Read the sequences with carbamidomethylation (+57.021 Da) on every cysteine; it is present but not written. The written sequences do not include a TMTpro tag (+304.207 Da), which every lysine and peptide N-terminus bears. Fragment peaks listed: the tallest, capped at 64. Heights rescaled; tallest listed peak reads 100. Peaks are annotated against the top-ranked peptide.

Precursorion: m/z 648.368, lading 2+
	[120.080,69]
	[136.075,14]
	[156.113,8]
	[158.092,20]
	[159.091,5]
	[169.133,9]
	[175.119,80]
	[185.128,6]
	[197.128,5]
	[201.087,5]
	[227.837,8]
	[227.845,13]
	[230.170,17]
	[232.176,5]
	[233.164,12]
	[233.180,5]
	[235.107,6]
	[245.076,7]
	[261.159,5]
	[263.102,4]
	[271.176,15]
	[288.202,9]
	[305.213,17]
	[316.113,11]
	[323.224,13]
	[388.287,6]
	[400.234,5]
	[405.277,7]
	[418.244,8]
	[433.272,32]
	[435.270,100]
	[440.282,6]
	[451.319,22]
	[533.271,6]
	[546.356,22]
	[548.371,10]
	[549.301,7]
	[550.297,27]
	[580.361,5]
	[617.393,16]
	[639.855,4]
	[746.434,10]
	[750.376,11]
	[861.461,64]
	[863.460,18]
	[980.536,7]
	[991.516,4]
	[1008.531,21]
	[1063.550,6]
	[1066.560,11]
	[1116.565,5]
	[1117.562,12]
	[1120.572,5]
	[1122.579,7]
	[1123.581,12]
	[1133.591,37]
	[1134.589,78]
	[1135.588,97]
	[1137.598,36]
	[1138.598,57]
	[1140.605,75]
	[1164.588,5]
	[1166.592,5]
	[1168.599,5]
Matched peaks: 120.080 [imm. F] | 158.092 [y1-17] | 175.119 [y1] | 185.128 [LA internal] | 201.087 [AE internal] | 233.164 [FL-28 internal] | 235.107 [DF-28 internal] | 245.076 [ED internal] | 261.159 [FL internal] | 263.102 [DF internal] | 271.176 [y2-17] | 288.202 [y2] | 305.213 [whole tag] | 316.113 [AED internal] | 405.277 [a1] | 418.244 [y3-17] | 433.272 [b1] | 435.270 [y3] | 533.271 [y4-17] | 546.356 [b2] | 550.297 [y4] | 617.393 [b3] | 639.855 [prec-17^2+] | 746.434 [b4] | 750.376 [y6] | 861.461 [b5] | 863.460 [y7] | 980.536 [a6] | 1008.531 [b6]
Likeliest peptide: QLAEDFLR (secure)
PTMs: only the fixed ones
Chemical formula: C52[13C]7H95N13[15N]2O17
Calculated mass: 1294.7206 Da
Share of listed intensity explained: 50%
Backbone bonds with an ion: 7 of 7
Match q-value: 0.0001
Taxon: Homo sapiens
Order taken from the database: none

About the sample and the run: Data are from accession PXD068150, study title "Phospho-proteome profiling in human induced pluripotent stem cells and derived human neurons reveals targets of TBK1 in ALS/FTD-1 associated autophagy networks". In terms of species, the sample is from Homo sapiens. Sample details: method: TMTpro 18-plex, Orbitrap HCD MS2. Protein cleavage by trypsin. Tandem mass spectra were obtained by HCD.